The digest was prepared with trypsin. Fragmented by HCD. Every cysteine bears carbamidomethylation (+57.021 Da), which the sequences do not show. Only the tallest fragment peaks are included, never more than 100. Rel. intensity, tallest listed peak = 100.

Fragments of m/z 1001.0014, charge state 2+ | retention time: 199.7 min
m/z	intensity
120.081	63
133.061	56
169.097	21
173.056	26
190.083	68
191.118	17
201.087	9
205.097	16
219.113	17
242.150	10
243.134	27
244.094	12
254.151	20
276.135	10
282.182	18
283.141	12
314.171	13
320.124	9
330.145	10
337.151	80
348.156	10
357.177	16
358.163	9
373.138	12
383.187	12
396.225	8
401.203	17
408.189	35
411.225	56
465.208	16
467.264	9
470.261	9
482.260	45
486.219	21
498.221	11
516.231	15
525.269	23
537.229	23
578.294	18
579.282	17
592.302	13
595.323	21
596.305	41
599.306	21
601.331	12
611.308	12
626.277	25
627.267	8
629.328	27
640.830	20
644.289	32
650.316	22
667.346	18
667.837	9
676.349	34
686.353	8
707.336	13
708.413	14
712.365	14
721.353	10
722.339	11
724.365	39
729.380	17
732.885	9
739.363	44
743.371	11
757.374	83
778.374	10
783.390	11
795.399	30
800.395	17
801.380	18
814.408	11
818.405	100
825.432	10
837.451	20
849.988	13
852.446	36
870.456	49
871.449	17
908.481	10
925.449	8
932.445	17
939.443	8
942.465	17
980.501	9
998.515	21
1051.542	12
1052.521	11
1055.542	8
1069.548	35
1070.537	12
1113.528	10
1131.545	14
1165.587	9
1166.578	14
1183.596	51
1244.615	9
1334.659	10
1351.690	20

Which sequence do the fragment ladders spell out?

Charge 2+ and m/z 1001.0014 put the neutral mass of the precursor at 1999.988 Da.

The y series is read from the C-terminus and starts from water plus a proton (19.018):
y1 133.061: +114.043 = N
y2 190.083: +57.022 = G
y3 337.151: +147.068 = F
y4 408.189: +71.038 = A
y5 537.229: +129.040 = E
y6 650.316: +113.087 = L/I
y7 721.353: +71.037 = A
y8 818.405: +97.052 = P
y9 932.445: +114.040 = N
y11 1131.545: +199.100 = tentatively A + Q, order unknown
Taking the last y ion from MH+ leaves 869.45 = a stretch that the mass alone does not identify

b ladder from the N-terminus, baseline proton = 1.007:
b? 401.203: +400.196 = a stretch that the mass alone does not identify
b? 516.231: +115.028 = D
b? 644.289: +128.058 = Q
b? 757.374: +113.085 = L/I
b? 870.456: +113.082 = L/I
b? 998.515: +128.059 = Q
b? 1069.548: +71.033 = A
b? 1183.596: +114.048 = N
b? 1351.690: +168.094 = tentatively A + P, order unknown

Sequence with mass gaps: [400.196 Da]DQLLQANPALEAFGN. I and L are not distinguished.

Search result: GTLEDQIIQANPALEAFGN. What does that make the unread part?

400.196 Da is GTLE, whose residues add up to 400.196.
Peptide mass: 1999.985 Da (calculated).

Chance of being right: 99%
Peak assignments:
imm(F): 120.081
y1: 133.061
PA internal: 169.097
y2-NH3: 173.056
y2: 190.083
AF-CO internal: 191.118
EA internal: 201.087
FG internal: 205.097
AF internal: 219.113
QI internal: 242.150
LE internal: 243.134
DQ internal: 244.094
b3-H2O: 254.151
AFG internal: 276.135
PAL internal: 282.182
ANP internal: 283.141
ALE internal: 314.171
y3-NH3: 320.124
EAF-H2O internal: 330.145
y3: 337.151
EAF internal: 348.156
DQI internal: 357.177
LED internal: 358.163
EDQ internal: 373.138
NPAL internal: 396.225
b4: 401.203
y4: 408.189
PALE internal: 411.225
DQII internal: 470.261
PALEA internal: 482.260
LEDQ internal: 486.219
b5-H2O: 498.221
b5: 516.231
y5: 537.229
b6-H2O: 626.277
b6-NH3: 627.267
PALEAF internal: 629.328
b6: 644.289
y6: 650.316
y7: 721.353
a7: 729.380
b7-H2O: 739.363
b7: 757.374
y8-H2O: 800.395
y8-NH3: 801.380
y8: 818.405
b8-H2O: 852.446
b8: 870.456
y9: 932.445
b9-H2O: 980.501
b9: 998.515
b10-H2O: 1051.542
b10-NH3: 1052.521
b10: 1069.548
y11-H2O: 1113.528
y11: 1131.545
b11-H2O: 1165.587
b11-NH3: 1166.578
b11: 1183.596
b13-NH3: 1334.659
b13: 1351.690